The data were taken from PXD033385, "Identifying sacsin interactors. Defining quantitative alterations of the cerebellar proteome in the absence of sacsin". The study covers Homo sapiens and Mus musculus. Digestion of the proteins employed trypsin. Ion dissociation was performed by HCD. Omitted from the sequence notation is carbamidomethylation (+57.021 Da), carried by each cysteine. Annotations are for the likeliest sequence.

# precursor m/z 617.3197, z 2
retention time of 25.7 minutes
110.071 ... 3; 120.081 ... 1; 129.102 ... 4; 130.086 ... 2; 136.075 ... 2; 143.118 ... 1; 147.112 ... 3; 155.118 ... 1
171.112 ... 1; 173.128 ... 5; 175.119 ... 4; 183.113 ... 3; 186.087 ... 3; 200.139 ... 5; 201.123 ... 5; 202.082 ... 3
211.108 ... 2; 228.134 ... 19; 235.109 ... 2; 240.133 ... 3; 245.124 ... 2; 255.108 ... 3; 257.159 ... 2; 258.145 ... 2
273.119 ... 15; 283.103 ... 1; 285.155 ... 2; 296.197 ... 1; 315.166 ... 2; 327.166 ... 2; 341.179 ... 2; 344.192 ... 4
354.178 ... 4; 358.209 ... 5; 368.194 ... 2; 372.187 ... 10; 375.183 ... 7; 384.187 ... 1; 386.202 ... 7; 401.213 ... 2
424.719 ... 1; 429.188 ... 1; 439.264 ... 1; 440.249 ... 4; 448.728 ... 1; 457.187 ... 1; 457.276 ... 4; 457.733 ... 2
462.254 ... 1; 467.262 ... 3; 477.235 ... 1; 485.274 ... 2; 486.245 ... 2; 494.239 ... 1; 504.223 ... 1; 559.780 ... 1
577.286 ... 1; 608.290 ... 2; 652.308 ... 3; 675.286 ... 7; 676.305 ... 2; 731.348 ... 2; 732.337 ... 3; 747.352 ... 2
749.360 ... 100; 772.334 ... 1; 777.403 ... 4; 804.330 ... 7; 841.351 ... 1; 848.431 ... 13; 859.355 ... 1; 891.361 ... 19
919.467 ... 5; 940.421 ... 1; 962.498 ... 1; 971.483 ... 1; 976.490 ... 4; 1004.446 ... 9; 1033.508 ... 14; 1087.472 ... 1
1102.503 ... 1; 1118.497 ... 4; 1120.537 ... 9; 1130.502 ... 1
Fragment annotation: 175.119 is y1 | 494.239 is y4 | 652.308 is y6 | 749.360 is y7 | 375.183 is y7^2 | 848.431 is y8 | 424.719 is y8^2 | 919.467 is y9 | 976.490 is y10 | 1033.508 is y11 | 1120.537 is y12 | 201.123 is b2 | 258.145 is b3 | 315.166 is b4 | 386.202 is b5 | 485.274 is b6 | 731.348 is y7-H2O | 732.337 is y7-NH3 | 183.113 is b2-H2O | 240.133 is b3-H2O | 368.194 is b5-H2O | 467.262 is b6-H2O | 173.128 is a2 | 358.209 is a5 | 457.276 is a6 | 143.118 is int. AV-CO | 171.112 is int. AV | 186.087 is int. GGA | 202.082 is int. SGG | 228.134 is int. GAV | 273.119 is int. SGGA | 285.155 is int. GGAV
Suggested sequence: LSGGAVPSASMTR, probability 90%
Modifications: none | Theoretical neutral mass: 1232.6183 Da | Mass error: +5.3 ppm | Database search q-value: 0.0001 | Stretches of unproven order: S8-A9, S10-T12